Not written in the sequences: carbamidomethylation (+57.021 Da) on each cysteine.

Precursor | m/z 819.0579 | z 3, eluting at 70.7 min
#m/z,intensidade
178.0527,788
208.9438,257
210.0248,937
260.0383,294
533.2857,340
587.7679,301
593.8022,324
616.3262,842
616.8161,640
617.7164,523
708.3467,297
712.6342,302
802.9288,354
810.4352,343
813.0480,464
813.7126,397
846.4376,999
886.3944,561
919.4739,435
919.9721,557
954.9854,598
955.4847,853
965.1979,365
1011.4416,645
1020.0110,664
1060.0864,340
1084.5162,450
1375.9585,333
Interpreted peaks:
y15++: 802.93
y16++: 846.44
y17++: 919.97
y18++: 955.48
y19++: 1020.01
y20++: 1084.52
precursor-H2O+++: 813.05
Rank 1: EASEEAFSGSAQ(+0.98)PRPPSVVHESR
Match confidence: 45%
Observed mass: 2454.152 Da

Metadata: Organisms in this study: Homo sapiens and Mus musculus. Protease: trypsin. The mass spectrometer was Q Exactive.